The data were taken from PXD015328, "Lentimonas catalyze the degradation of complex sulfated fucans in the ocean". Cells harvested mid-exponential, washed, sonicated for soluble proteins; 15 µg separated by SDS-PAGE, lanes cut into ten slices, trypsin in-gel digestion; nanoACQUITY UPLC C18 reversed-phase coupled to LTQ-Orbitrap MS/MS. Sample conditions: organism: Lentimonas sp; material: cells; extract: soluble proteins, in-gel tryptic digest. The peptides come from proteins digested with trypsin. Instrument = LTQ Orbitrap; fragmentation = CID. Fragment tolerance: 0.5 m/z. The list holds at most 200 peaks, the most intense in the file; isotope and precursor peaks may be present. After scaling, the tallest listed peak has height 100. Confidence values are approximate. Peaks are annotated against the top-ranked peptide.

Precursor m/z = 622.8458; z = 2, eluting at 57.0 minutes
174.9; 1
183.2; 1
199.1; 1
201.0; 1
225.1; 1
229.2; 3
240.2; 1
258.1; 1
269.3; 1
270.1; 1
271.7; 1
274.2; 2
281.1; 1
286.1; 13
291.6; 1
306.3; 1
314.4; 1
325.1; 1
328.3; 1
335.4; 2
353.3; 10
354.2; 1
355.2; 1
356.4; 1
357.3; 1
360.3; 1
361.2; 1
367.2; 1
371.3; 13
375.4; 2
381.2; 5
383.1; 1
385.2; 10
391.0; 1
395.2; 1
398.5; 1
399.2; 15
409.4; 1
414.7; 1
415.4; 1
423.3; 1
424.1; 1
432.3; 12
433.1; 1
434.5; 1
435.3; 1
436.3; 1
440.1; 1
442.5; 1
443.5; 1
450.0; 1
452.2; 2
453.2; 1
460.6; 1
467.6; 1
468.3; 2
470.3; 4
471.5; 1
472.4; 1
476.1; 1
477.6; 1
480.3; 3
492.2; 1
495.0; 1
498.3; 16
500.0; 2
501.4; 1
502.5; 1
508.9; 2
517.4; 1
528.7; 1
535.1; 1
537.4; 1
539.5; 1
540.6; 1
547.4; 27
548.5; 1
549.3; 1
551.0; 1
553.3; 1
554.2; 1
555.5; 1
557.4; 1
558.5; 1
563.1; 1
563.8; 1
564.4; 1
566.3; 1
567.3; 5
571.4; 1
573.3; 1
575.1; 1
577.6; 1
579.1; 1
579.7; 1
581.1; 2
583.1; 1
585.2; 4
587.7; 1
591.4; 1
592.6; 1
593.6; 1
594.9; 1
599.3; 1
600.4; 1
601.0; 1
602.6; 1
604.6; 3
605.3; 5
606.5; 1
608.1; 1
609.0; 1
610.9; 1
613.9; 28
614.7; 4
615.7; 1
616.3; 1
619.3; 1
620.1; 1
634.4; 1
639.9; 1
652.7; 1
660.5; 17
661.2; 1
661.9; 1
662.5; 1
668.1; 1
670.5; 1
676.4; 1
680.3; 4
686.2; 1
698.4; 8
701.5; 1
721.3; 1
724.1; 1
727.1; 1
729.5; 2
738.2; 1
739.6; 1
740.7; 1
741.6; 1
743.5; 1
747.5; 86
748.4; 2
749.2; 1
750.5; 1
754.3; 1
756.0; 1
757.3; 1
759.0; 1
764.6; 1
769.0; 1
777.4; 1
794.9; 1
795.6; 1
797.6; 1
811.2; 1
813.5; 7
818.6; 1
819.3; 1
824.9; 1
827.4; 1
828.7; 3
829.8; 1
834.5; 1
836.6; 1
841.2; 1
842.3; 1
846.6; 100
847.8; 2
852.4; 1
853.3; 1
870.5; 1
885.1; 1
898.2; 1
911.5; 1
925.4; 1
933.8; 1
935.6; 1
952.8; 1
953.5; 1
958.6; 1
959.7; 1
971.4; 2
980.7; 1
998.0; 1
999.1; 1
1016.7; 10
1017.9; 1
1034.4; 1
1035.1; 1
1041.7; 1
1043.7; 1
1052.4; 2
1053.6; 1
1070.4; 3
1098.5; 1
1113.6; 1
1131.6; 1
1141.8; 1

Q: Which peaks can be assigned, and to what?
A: 432.3 (y4), 547.4 (y5), 660.5 (y6), 747.5 (y7), 846.6 (y8), 1016.7 (y10), 229.2 (b2), 286.1 (b3), 399.2 (b4), 498.3 (b5), 585.2 (b6), 698.4 (b7), 813.5 (b8), 971.4 (b10), 1070.4 (b11), 828.7 (y8-18), 500.0 (y10-18^2), 381.2 (b4-18), 567.3 (b6-18), 680.3 (b7-18), 371.3 (a4), 470.3 (a5), 613.9 (p-18^2), 548.5 (y5+i), 748.4 (y7+i), 829.8 (y8-18+i), 847.8 (y8+i)

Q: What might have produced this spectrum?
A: IDGIVSLDGTVR
Confidence: high, 99%
Other candidates: none found

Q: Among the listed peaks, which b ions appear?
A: b2, b3, b4, b5, b6, b7, b8, b10 and b11.